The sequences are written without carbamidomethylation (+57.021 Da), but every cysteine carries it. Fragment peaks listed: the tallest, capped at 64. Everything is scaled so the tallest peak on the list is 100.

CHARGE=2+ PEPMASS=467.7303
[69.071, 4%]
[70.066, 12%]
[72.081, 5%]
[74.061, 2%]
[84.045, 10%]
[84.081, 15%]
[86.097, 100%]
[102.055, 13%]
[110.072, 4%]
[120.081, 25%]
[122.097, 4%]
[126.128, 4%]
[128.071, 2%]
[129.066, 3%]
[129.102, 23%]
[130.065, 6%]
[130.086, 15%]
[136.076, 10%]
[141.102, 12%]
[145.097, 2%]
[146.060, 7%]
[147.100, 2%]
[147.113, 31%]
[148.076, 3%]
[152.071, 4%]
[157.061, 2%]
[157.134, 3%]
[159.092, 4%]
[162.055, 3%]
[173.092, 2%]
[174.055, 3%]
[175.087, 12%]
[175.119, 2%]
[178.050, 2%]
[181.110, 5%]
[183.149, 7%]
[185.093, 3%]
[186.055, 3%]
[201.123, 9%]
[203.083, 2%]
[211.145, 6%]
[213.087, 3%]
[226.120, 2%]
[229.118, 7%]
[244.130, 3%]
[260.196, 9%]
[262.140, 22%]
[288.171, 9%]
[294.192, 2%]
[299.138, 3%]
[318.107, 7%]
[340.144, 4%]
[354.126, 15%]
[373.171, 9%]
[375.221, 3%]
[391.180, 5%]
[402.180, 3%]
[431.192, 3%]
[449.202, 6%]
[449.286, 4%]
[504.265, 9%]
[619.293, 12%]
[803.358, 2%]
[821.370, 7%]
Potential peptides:
1) IW[Oxidation]DLEDK [0.80]
2) LW[Oxidation]DLEDK [0.10]
The I/L forms fit the peaks equally well.
Neutral mass: 933.446 Da
Identified fragments (first sequence):
[69.071, 4%] <n/a>
[70.066, 12%] <n/a>
[72.081, 5%] <n/a>
[74.061, 2%] <n/a>
[84.045, 10%] <immonium E-H2O>
[84.081, 15%] <immonium K-NH3>
[86.097, 100%] <immonium L/I>
[102.055, 13%] <immonium E>
[110.072, 4%] <n/a>
[120.081, 25%] <n/a>
[122.097, 4%] <n/a>
[126.128, 4%] <n/a>
[128.071, 2%] <n/a>
[129.066, 3%] <n/a>
[129.102, 23%] <y1-H2O>
[130.065, 6%] <n/a>
[130.086, 15%] <y1-NH3>
[136.076, 10%] <n/a>
[141.102, 12%] <n/a>
[145.097, 2%] <n/a>
[146.060, 7%] <n/a>
[147.100, 2%] <n/a>
[147.113, 31%] <y1>
[148.076, 3%] <n/a>
[152.071, 4%] <n/a>
[157.061, 2%] <n/a>
[157.134, 3%] <n/a>
[159.092, 4%] <immonium W>
[162.055, 3%] <n/a>
[173.092, 2%] <n/a>
[174.055, 3%] <n/a>
[175.087, 12%] <n/a>
[175.119, 2%] <n/a>
[178.050, 2%] <n/a>
[181.110, 5%] <n/a>
[183.149, 7%] <n/a>
[185.093, 3%] <n/a>
[186.055, 3%] <n/a>
[201.123, 9%] <internal DL-CO>
[203.083, 2%] <n/a>
[211.145, 6%] <n/a>
[213.087, 3%] <n/a>
[226.120, 2%] <n/a>
[229.118, 7%] <internal DL>
[244.130, 3%] <y2-H2O>
[260.196, 9%] <n/a>
[262.140, 22%] <y2>
[288.171, 9%] <a2>
[294.192, 2%] <n/a>
[299.138, 3%] <n/a>
[318.107, 7%] <internal W[Oxidation]D>
[340.144, 4%] <n/a>
[354.126, 15%] <n/a>
[373.171, 9%] <y3-H2O>
[375.221, 3%] <n/a>
[391.180, 5%] <y3>
[402.180, 3%] <y6-H2O²⁺>
[431.192, 3%] <b3>
[449.202, 6%] <n/a>
[449.286, 4%] <n/a>
[504.265, 9%] <y4>
[619.293, 12%] <y5>
[803.358, 2%] <y6-H2O>
[821.370, 7%] <y6>

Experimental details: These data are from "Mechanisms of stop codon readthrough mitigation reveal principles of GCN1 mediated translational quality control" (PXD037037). Species listed for the study: Caenorhabditis elegans and Homo sapiens. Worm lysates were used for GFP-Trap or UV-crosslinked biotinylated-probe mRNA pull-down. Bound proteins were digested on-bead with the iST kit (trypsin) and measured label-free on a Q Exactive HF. Digested with trypsin. Spectra were recorded on Q Exactive HF using HCD fragmentation.